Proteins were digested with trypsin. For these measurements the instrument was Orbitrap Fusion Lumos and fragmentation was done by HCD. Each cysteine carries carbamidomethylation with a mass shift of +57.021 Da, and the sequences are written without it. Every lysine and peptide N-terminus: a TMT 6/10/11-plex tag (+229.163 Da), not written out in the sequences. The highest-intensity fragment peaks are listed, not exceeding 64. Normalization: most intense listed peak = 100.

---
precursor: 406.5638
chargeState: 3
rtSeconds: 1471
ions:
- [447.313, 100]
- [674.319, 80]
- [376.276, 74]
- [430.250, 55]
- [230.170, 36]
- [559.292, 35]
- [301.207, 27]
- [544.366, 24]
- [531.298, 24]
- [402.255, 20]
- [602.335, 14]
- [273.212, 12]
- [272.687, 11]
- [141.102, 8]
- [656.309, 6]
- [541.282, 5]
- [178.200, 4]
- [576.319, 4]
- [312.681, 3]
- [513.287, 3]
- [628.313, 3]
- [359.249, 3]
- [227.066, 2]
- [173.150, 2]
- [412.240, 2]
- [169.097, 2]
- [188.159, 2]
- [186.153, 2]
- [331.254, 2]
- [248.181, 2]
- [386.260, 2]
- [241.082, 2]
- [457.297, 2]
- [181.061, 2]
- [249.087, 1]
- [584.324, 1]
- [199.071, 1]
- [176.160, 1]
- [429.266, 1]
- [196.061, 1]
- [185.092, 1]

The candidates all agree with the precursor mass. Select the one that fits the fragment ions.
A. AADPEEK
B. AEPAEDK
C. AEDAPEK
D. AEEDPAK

The answer is D.

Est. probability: 98%
Identified fragments: 141.10: internal-PA-CO, 169.10: internal-PA, 230.17: intact tag, 272.69: y(3) 2+, 273.21: a(1), 301.21: b(1), 359.25: y(1)-NH3, 376.28: y(1), 402.26: a(2), 412.24: b(2)-H2O, 430.25: b(2), 447.31: y(2), 531.30: a(3), 541.28: b(3)-H2O, 544.37: y(3), 559.29: b(3), 656.31: b(4)-H2O, 674.32: b(4)